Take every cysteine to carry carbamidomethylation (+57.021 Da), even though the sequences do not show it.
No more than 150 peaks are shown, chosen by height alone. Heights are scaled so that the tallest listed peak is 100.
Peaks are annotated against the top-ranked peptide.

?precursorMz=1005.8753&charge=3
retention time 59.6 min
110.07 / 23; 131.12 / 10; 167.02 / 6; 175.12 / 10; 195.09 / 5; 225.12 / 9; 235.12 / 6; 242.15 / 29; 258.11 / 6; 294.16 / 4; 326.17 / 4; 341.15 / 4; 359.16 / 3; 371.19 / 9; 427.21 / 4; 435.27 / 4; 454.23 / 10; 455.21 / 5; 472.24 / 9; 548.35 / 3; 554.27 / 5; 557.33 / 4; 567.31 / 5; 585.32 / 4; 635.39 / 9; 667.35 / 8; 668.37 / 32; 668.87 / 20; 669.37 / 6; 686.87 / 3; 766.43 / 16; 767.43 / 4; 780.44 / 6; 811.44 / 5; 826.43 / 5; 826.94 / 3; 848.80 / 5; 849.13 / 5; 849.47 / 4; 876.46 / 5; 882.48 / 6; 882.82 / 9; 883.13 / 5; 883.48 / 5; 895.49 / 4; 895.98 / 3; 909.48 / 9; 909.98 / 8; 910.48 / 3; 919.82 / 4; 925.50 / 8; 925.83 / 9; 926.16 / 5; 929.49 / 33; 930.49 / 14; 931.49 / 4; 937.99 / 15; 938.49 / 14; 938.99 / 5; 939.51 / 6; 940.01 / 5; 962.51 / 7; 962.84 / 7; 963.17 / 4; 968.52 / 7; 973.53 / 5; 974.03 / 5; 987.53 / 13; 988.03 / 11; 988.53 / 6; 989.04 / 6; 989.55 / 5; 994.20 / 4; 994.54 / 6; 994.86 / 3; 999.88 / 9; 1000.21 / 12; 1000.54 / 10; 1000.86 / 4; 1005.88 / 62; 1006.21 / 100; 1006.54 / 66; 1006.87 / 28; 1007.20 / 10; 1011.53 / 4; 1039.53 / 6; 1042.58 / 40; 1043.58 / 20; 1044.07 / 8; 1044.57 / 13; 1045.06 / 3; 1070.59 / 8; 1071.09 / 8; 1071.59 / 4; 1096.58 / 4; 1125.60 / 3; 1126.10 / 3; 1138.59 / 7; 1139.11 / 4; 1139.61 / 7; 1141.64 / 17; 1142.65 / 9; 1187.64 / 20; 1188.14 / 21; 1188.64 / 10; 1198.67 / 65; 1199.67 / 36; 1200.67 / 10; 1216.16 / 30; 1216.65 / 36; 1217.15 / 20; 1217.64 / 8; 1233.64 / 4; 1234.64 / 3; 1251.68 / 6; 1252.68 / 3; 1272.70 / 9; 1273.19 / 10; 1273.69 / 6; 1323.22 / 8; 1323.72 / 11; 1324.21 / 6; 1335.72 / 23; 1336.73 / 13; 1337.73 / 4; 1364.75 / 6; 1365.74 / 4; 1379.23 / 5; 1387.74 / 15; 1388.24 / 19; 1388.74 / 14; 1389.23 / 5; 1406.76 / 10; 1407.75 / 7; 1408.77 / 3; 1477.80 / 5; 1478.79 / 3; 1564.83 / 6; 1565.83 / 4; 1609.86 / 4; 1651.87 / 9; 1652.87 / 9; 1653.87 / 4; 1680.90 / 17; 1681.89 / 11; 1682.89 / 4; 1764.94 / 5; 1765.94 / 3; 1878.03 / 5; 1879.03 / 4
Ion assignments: 110.07 imm. H, 175.12 y1, 195.09 int HG, 225.12 b2-NH3, 235.12 int PH, 242.15 b2, 258.11 int QE, 294.16 int HGV, 341.15 int QET-H2O, 359.16 int QET, 371.19 b3, 435.27 y3, 454.23 b4-H2O, 455.21 int GPHY, 472.24 b4, 548.35 y4, 557.33 a5, 567.31 b5-H2O, 585.32 b5, 635.39 y5, 668.37 y11++, 668.87 y11++ isotope, 669.37 y11++ 2nd isotope, 766.43 y6, 767.43 y6 isotope, 826.43 y15++, 826.94 y15++ isotope, 876.46 b8, 882.48 y24+++, 882.82 y24+++ isotope, 909.48 b17++, 909.98 b17++ isotope, 910.48 b17++ 2nd isotope, 925.50 y25+++, 925.83 y25+++ isotope, 926.16 y25+++ 2nd isotope, 929.49 y7, 930.49 y7 isotope, 931.49 y7 2nd isotope, 937.99 b18++, 938.49 b18++ isotope, 938.99 b18++ 2nd isotope, 939.51 y17++, 940.01 y17++ isotope, 987.53 b19++, 988.03 b19++ isotope, 988.53 b19++ 2nd isotope, 999.88 parent-H2O+++, 1000.21 parent-H2O+++ isotope, 1000.54 parent-H2O+++ 2nd isotope, 1000.86 parent-H2O+++ 3rd isotope, 1005.88 parent+++, 1006.21 parent+++ isotope, 1006.54 parent+++ 2nd isotope, 1006.87 parent+++ 3rd isotope, 1011.53 a9, 1039.53 b9, 1042.58 y8, 1043.58 y8 isotope, 1044.57 y8 2nd isotope, 1070.59 y19++, 1071.09 y19++ isotope, 1071.59 y19++ 2nd isotope, 1125.60 b21++, 1126.10 b21++ isotope, 1138.59 b10, 1139.11 y20++, 1141.64 y9, 1142.65 y9 isotope, 1187.64 y21++, 1188.14 y21++ isotope, 1188.64 y21++ 2nd isotope, 1198.67 y10, 1199.67 y10 isotope, 1200.67 y10 2nd isotope, 1216.16 y22++, 1216.65 y22++ isotope, 1217.15 y22++ 2nd isotope, 1217.64 y22++ 3rd isotope, 1251.68 b11, 1252.68 b11 isotope, 1272.70 y23++, 1273.19 y23++ isotope, 1273.69 y23++ 2nd isotope, 1323.22 y24++, 1323.72 y24++ isotope, 1324.21 y24++ 2nd isotope, 1335.72 y11, 1336.73 y11 isotope, 1337.73 y11 2nd isotope, 1364.75 b12, 1365.74 b12 isotope, 1387.74 y25++, 1388.24 y25++ isotope, 1388.74 y25++ 2nd isotope, 1406.76 y12, 1477.80 y13, 1478.79 y13 isotope, 1564.83 y14, 1565.83 y14 isotope, 1609.86 b15, 1651.87 y15, 1652.87 y15 isotope, 1653.87 y15 2nd isotope, 1680.90 b16, 1681.89 b16 isotope, 1682.89 b16 2nd isotope, 1764.94 y16, 1765.94 y16 isotope, 1878.03 y17, 1879.03 y17 isotope
Plausible peptides:
1) LQETLGPHYVLLSSAAHGVLYMSLFIR	0.99
Modified residues: none
Molecular formula: C140H219N35O37S
Intensity explained: 87%
Cleavages seen: 24 of 26
Taxon: Homo sapiens
Observed mass: 3014.604 Da
Stretches of unproven order: L1-Q2, F25-I26

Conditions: The origin of the sample is Homo sapiens. The proteins underwent trypsin digestion. Fragmented using HCD.